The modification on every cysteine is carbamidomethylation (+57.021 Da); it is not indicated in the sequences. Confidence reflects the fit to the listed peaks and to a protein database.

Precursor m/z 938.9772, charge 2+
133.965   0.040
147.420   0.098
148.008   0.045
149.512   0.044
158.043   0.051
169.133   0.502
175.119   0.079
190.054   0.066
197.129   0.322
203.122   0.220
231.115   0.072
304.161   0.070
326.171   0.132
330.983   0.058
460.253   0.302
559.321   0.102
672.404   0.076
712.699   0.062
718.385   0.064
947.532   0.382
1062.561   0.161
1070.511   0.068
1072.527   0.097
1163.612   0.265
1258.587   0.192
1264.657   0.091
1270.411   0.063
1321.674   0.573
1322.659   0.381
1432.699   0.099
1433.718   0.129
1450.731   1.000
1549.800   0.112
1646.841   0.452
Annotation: y1 +R 175.119, y2 +E 304.161, y4 +GV 460.253, y5 +V 559.321, y6 +L 672.404, y8 +QF 947.532, y9 +D 1062.561, y10 +T 1163.612, y11 +T 1264.657, y12 +G 1321.674, y13 +E 1450.731, y14 +V 1549.800, y15 +P 1646.841, b2 +MV 231.115, y13-H2O 1432.699, a2 203.122, int. VP-CO 169.133, int. VP 197.129, int. PVE 326.171
ID: MVPVEGTTDQFLVGVER - very high, 99%
Bond coverage: 13 of 16
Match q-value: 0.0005
Source protein: Regucalcin (LOC113500261, A0A7E5W7X7)
Protein's organism: Trichoplusia ni
Observed mass: 1875.940 Da

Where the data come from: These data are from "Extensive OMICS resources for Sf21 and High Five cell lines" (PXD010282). Species in the dataset: Spodoptera frugiperda and Trichoplusia ni. Sample conditions: strain: High Five; material: cells; extract: tryptic peptides, high pH reversed-phase prefractionated; method: MaxQuant Andromeda peak list, HCD FTMS. Proteins were subjected to digestion with trypsin. Fragments with a clear isotope pattern were recalculated as singly charged ions.